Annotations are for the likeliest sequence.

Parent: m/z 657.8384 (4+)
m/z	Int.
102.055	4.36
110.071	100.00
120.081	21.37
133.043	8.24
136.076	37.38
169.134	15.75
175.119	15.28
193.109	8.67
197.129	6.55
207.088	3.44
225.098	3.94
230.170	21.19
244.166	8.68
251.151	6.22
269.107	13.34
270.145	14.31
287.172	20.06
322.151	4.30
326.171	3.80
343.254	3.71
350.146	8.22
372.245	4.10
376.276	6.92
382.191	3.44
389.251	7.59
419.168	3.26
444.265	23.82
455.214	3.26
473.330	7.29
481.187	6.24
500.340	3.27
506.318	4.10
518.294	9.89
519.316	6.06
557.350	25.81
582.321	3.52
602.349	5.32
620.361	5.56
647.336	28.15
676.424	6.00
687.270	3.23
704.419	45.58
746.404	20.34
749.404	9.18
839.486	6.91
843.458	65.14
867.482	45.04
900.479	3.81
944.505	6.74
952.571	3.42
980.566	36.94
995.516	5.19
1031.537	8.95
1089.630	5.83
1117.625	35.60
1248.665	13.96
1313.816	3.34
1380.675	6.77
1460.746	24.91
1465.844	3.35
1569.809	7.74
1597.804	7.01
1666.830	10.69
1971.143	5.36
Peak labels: y_1 (175.12); y_3 (389.25); y_4 (518.29); y_5 (647.34); y_6 (746.40); y_7 (843.46); y_8 (944.51); y_9 (1031.54); y_12 (1380.68); b_2 (444.27); b_3 (557.35); b_4 (704.42); b_5 (867.48); b_6 (980.57); b_7 (1117.63); b_8 (1248.67); b_10 (1460.75); b_11 (1597.80); b_12-H2O (1666.83); a_4 (676.42); a_5 (839.49); a_6 (952.57); a_7 (1089.63); a_11 (1569.81); int PV-CO (169.13); int PV (197.13); int HS-H2O (207.09); int HS (225.10); int LH (251.15); int HM (269.11); int PVE (326.17); int PDH (350.15); int LHM (382.19); int PVEE (455.21); int HMPD (481.19); E immonium (102.06); H immonium (110.07); F immonium (120.08); Y immonium (136.08); cleaved tag (230.17)
Candidate: [+229.1629]-VDLFYLHMPDHSTPVEETLR - confident
Modifications: a TMT 6/10/11-plex tag on the N-terminus
Formula: C116[13C]4H183N28[15N]O35S
Monoisotopic mass: 2627.3257 Da
Precursor error: -0.4 ppm
Share of listed intensity explained: 83%
Bond coverage: 16 of 19
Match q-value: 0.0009
Protein match: Aldo-keto reductase family 7 member A3 (AKR7A3, O95154)
Organism: Homo sapiens
Neutral mass: 2627.324 Da
Stretches of unproven order: V1-D2, P9-D10, T18-L19

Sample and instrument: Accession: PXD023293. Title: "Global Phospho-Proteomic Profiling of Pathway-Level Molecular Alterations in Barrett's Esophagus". Derived from Homo sapiens. The sample: material: esophageal biopsy; multiplexed: Barrett's esophagus, paired adjacent normal and non-Barrett's control biopsies. Enzyme used for proteolysis: trypsin. The mass spectrometer was Q Exactive HF-X. Multiply charged fragments may be listed at their singly charged m/z, since the data were charge-deconvoluted.